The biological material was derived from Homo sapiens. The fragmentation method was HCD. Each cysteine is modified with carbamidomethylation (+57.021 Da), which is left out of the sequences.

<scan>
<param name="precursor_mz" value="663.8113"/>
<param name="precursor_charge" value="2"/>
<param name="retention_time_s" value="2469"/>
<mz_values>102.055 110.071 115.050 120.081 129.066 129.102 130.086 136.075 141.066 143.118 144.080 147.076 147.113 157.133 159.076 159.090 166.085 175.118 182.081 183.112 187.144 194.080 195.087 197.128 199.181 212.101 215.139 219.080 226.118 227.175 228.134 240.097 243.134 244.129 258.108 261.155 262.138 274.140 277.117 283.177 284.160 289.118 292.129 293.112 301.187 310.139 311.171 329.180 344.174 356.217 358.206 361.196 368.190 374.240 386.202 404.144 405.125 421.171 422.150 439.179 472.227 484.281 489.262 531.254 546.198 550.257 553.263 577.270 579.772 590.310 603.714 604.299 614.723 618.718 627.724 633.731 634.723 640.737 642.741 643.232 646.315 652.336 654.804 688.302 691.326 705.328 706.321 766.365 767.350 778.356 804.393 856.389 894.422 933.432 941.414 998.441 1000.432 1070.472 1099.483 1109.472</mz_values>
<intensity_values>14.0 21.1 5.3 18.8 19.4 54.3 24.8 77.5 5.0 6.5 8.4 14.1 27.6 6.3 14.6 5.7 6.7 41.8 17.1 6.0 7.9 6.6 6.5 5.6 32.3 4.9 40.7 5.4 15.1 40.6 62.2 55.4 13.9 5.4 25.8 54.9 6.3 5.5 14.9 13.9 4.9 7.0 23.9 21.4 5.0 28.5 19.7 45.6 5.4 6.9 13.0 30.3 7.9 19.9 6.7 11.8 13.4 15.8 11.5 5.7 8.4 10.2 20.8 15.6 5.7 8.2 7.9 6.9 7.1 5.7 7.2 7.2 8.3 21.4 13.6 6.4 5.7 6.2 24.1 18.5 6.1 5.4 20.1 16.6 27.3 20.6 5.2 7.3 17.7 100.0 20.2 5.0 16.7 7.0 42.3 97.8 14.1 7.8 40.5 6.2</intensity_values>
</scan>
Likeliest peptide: GGLTGYSSDDINK (confident, 99%)
Mods: none
Precursor mass error: -1.4 ppm
From protein: Dolichyl-diphosphooligosaccharide--protein glycosyltransferase subunit STT3A (STT3A, P46977)
Residues: 583-595
Taxon: Homo sapiens
Observed mass: 1325.608 Da
Labelled peaks:
- y7, 778.356
- y9, 998.441
- Y immonium, 136.075
- b3, 228.134
- y2, 261.155
- y1-18, 129.102
- b4, 329.180
- y8, 941.414
- int. LT, 215.139
- y10, 1099.483
- y1, 147.113
- y6, 691.326
- y1-17, 130.086
- y4, 489.262
- b8-18, 705.328
- prec-18(2+), 654.804
- y3, 374.240
- b4-18, 311.171
- b6-18, 531.254
- int. TG, 159.076
- int. SSDD, 405.125
- a5, 358.206
- y10(2+), 550.257
- b5-18, 368.190
- int. LT-28, 187.144
- y5, 604.299
- b5, 386.202
- int. LT-18, 197.128
- y2-17, 244.129
- b2, 115.050
- a4, 301.187
- int. TG-18, 141.066